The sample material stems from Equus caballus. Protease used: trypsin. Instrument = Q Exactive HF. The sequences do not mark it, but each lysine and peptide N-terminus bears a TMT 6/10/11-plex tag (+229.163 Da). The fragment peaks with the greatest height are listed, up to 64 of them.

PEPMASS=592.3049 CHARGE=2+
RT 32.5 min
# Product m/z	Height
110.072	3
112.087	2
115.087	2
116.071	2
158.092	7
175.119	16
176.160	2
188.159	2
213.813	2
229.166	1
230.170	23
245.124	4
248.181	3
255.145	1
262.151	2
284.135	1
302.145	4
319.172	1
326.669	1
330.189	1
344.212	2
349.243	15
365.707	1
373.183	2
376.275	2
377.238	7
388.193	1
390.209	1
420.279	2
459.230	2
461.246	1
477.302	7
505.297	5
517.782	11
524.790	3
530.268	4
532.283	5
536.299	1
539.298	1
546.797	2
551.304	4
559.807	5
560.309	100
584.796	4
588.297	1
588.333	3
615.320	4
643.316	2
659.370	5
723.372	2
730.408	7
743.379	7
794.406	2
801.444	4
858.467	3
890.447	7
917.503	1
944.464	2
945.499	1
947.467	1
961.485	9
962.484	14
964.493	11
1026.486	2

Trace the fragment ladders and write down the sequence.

From precursor m/z 592.3049 and charge 2+, the neutral mass comes to 1182.595 Da.

y ladder, read from the C-terminal end, beginning with water plus a proton (19.018):
y1 175.119: +156.101 = R
y2 262.151: +87.032 = S
y3 319.172: +57.021 = G
y4 390.209: +71.037 = A
y5 461.246: +71.037 = A
y6 532.283: +71.037 = A
Interval from the last y ion to the full peptide (MH+): 651.32 = a gap that this step does not resolve

b series, read from the N-terminus, starting from a proton (1.007):
b1 377.238: +376.231 = F with the terminal +229.16
b2 505.297: +128.059 = Q
b4 723.372: +218.075 = perhaps A + M(+15.99), or M + S (order unknown)
b5 794.406: +71.034 = A

The complement of y 532.283 lies 147.03 from b 505.297: M(+15.99)

Result: FQM[Oxidation]AAAGSR, 1182.602 Da (calculated).

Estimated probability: 0.99
Marked peaks: 175.119 y1, 262.151 y2, 319.172 y3, 390.209 y4, 461.246 y5, 532.283 y6, 377.238 b1, 505.297 b2, 723.372 b4, 794.406 b5, 158.092 y1-NH3, 245.124 y2-NH3, 302.145 y3-NH3, 373.183 y4-NH3, 615.320 y7-CH4SO, 743.379 y8-CH4SO, 588.333 b3-CH4SO, 659.370 b4-CH4SO, 730.408 b5-CH4SO, 801.444 b6-CH4SO, 858.467 b7-CH4SO, 945.499 b8-CH4SO, 349.243 a1, 477.302 a2, 560.309 p-CH4SO++, 112.087 imm. R-NH3, 230.170 whole tag